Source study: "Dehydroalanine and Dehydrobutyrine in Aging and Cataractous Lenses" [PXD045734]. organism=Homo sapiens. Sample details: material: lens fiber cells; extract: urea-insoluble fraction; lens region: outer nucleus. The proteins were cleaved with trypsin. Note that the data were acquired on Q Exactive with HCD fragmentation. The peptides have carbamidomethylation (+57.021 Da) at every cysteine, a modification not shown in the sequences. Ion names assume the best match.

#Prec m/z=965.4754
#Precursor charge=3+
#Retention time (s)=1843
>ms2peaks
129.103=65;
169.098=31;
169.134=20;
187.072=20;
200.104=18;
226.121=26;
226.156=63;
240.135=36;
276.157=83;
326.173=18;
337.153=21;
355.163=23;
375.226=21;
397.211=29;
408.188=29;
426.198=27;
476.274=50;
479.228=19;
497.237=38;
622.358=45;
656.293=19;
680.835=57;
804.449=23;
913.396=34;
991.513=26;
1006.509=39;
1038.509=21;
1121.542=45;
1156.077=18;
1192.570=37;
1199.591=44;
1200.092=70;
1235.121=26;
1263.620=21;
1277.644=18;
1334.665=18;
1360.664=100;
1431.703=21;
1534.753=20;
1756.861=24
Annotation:
169.10: PA internal
187.07: Q(+0.98)G internal
226.12: GPA internal
226.16: PK internal
240.14: PAA internal
276.16: y2
326.17: PVE internal
337.15: b4-H2O
355.16: b4
375.23: y3
397.21: PVEA internal
408.19: b5-H2O
426.20: b5
476.27: y4
479.23: b6-H2O
497.24: b6
622.36: PKPVEA internal
680.84: y13^2+
804.45: y7
913.40: b10
991.51: y19^2+
1006.51: y9
1121.54: y10
1156.08: y22^2+
1192.57: y11
1199.59: y23^2+
1200.09: y23^2+ 13C
1263.62: y12
1334.67: b14
1360.66: y13
1431.70: y14
1534.75: b16
1756.86: y17
Candidate: AQ(+0.98)GPAASAEEPKPVEAPAAN(+0.98)SDQTVTVKE
Conf.: likely, 65%
Precursor neutral mass: 2893.404 Da